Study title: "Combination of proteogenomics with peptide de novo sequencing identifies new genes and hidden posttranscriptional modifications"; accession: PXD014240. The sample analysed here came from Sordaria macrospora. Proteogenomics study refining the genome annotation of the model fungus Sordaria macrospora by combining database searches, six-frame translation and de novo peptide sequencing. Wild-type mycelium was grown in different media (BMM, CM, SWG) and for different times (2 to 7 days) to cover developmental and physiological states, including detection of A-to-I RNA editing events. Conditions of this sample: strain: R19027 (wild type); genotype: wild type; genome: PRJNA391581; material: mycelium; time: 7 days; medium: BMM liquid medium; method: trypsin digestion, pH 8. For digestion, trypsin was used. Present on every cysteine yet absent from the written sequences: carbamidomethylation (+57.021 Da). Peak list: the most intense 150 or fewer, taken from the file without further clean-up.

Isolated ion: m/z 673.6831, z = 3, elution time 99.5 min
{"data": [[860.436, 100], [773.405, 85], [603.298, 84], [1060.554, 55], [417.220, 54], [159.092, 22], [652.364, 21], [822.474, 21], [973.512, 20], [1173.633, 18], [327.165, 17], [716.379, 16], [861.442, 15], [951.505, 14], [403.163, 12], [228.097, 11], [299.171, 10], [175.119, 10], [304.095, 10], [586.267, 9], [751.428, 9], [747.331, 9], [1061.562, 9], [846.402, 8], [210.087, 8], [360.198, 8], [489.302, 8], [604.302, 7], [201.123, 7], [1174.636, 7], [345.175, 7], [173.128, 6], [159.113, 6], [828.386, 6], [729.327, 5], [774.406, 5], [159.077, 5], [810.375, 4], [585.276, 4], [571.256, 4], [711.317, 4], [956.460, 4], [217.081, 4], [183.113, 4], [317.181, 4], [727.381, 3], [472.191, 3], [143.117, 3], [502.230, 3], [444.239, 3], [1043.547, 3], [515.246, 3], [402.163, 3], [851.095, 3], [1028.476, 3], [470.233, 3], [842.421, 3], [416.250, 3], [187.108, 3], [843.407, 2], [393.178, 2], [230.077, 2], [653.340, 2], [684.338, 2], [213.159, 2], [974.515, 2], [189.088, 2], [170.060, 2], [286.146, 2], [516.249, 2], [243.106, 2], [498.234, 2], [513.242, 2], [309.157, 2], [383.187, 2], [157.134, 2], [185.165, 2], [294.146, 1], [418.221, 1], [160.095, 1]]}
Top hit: ASSVVDGMVLSLSGLWGGQR, firm, 99%
Calculated monoisotopic mass: 2018.0255 Da; Mass error: +1.0 ppm; Cleavages seen: 14 of 19; From protein: NAD(P)-binding domain-containing protein (SMACR_05872, A0A8S8ZKC5); Residues: 179-198; Precursor neutral mass: 2018.027 Da; Order not fixed by the main ion series: A1-S2, S3-V4, D6-M8, G18-Q19
Fragment matches:
159.08: b2
159.09: imm. W
159.11: int SV-CO
160.10: imm. W iso1
173.13: int LS-CO
175.12: y1
183.11: int LS-H2O
185.17: int VL-CO
187.11: int SV
201.12: int LS
213.16: int VL
228.10: b3-H2O
304.10: int DGM
317.18: a4
327.17: b4-H2O
345.18: b4
360.20: y3
403.16: int VDGM
416.25: a5
417.22: y4
418.22: y4 iso1
444.24: b5
586.27: y5-NH3
603.30: y5
604.30: y5 iso1
716.38: y6
729.33: b8-H2O
747.33: b8
773.41: y7
774.41: y7 iso1
828.39: b9-H2O
842.42: y8-H2O
843.41: y8-NH3
846.40: b9
860.44: y8
861.44: y8 iso1
973.51: y9
974.52: y9 iso1
1060.55: y10
1061.56: y10 iso1
1173.63: y11
1174.64: y11 iso1
Looks chimeric with: SEANILVNDLEAVYTQLK [z=3] - b2 217.08, b4 402.16, y4 489.30, b5 515.25, y5 652.36, y7 822.47, b9 956.46